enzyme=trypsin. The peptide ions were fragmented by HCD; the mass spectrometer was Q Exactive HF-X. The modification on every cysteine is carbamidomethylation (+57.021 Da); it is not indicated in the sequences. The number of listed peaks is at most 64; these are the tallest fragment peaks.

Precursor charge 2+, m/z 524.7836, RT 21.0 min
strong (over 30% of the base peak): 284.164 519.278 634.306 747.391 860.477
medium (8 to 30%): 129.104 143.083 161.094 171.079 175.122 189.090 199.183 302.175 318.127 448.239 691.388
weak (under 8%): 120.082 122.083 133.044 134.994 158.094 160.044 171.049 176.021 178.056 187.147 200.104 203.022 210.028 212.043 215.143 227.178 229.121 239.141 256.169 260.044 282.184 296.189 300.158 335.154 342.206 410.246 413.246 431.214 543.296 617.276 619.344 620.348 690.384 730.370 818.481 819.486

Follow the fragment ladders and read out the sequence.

A neutral mass of 1047.553 Da follows from the precursor at m/z 524.7836 with charge 2+.

y ions: C-terminus first, starting mass water plus a proton (19.018):
y1 175.122: +156.104 = R
y2 335.154: +160.032 = C(+57.02)
y3 448.239: +113.085 = L/I
y4 519.278: +71.039 = A
y5 634.306: +115.028 = D
y6 747.391: +113.085 = L/I
y7 860.477: +113.086 = L/I
Step from the final y ion to the whole peptide (MH+): 188.08 = a gap that fits S + T (order open)

b series, read from the N-terminus, starting from a proton (1.007):
b2 189.090: +188.083 = a gap that fits S + T (order open)
b3 302.175: +113.085 = L/I

What the steps support is [188.083]LLDALCR; they leave the rest open. Leu and Ile weigh the same, so both are written L.

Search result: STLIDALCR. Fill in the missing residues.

188.083 Da is ST, whose residues add up to 188.080.
Its calculated mass is 1047.538 Da, and the precursor gives 1047.553.

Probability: 90%
Fragment ions:
133.04 Imm-C(cam)
158.09 y1-NH3
161.09 a2
171.08 b2-H2O
175.12 y1
187.15 internal TL-CO
189.09 b2
199.18 internal LI-CO
215.14 internal TL
227.18 internal LI
229.12 internal ID
284.16 b3-H2O
300.16 internal IDA
302.18 b3
318.13 y2-NH3
335.15 y2
342.21 internal LID
413.25 internal LIDA
431.21 y3-NH3
448.24 y3
519.28 y4
617.28 y5-NH3
634.31 y5
730.37 y6-NH3
747.39 y6
860.48 y7